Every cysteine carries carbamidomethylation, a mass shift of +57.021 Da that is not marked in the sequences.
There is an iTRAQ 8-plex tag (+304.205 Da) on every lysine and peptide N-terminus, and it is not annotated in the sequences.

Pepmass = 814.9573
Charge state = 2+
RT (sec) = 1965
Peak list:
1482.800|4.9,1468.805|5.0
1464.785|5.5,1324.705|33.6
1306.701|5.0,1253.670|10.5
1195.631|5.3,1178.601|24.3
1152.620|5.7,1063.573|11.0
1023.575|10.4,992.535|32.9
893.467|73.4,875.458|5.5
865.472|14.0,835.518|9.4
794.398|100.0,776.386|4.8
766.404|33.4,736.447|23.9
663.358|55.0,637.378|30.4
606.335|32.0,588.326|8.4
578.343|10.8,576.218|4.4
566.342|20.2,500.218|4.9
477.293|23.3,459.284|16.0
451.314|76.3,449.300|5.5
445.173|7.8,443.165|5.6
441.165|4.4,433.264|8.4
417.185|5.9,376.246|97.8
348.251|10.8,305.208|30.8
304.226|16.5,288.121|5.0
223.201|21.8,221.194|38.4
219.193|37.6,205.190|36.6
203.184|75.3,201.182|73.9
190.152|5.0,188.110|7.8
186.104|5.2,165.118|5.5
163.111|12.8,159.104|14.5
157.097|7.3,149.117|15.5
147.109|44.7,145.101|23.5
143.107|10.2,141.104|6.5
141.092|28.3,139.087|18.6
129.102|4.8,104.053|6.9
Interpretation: ATEGMVVADK
Estimated confidence: 99%
PTMs: only the fixed ones | Elemental formula: C56[13C]14H121N17[15N]2O22S | Monoisotopic mass: 1627.9065 Da | Intensity explained: 54% | Cleavages seen: 9 of 9 | Observed mass: 1627.900 Da | Stretches of unproven order: none
Peak labels: 104.05 (imm(M)), 348.25 (a(1)), 376.25 (b(1)), 449.30 (a(2)), 451.31 (y(1)), 459.28 (b(2)-H2O), 477.29 (b(2)), 566.34 (y(2)), 578.34 (a(3)), 588.33 (b(3)-H2O), 606.34 (b(3)), 637.38 (y(3)), 663.36 (b(4)), 736.45 (y(4)), 766.40 (a(5)), 776.39 (b(5)-H2O), 794.40 (b(5)), 835.52 (y(5)), 865.47 (a(6)), 875.46 (b(6)-H2O), 893.47 (b(6)), 992.54 (b(7)), 1023.58 (y(7)), 1063.57 (b(8)), 1152.62 (y(8)), 1178.60 (b(9)), 1253.67 (y(9))

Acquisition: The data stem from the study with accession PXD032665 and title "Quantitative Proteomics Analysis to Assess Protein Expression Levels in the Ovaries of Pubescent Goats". Material from Capra hircus was analysed. Sample conditions: strain: Anhui white goat; material: ovary; itraq mix: prepubertal and pubertal ovaries. Digest: trypsin. The data come from Q Exactive HF.